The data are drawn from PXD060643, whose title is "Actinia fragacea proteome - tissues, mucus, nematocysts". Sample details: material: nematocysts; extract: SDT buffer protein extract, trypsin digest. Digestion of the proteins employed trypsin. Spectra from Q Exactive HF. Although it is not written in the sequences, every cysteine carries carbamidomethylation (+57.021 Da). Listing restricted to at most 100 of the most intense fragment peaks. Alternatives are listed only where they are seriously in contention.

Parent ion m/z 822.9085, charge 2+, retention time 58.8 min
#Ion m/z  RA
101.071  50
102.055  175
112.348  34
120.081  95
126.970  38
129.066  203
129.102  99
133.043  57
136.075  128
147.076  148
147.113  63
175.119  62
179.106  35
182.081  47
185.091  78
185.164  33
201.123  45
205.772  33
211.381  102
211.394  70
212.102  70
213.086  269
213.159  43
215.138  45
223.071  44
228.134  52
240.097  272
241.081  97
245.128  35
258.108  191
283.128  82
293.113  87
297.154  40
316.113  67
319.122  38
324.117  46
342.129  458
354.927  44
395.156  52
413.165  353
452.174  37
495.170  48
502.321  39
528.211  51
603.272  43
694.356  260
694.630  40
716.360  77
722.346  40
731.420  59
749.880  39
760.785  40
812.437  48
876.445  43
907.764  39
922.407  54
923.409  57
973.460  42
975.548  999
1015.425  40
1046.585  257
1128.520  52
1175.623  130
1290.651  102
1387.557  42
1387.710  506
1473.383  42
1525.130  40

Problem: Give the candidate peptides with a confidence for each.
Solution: EQPDEAPFTQELLK
P(correct): 99%

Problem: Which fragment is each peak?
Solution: Imm-Q at 101.07 | a1 at 102.06 | Imm-F at 120.08 | y1-H2O at 129.10 | y1 at 147.11 | internal PD-CO at 185.09 | internal PD at 213.09 | b2-H2O at 240.10 | b2-NH3 at 241.08 | internal PF at 245.13 | b2 at 258.11 | internal DEA at 316.11 | internal PDE-H2O at 324.12 | internal PDE at 342.13 | internal PDEA at 413.17 | b4-H2O at 452.17 | y4 at 502.32 | internal PFTQE at 603.27 | y12++ at 694.36 | internal PFTQEL at 716.36 | y6 at 731.42 | y13-NH3++ at 749.88 | y8 at 975.55 | b9 at 1015.43 | y9 at 1046.59 | y10 at 1175.62 | y11 at 1290.65 | y12 at 1387.71

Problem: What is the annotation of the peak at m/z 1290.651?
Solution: The ion y11 accounts for m/z 1290.651: the last 11 residues (DEAPFTQELLK), charge 1+.

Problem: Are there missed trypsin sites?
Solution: It has none.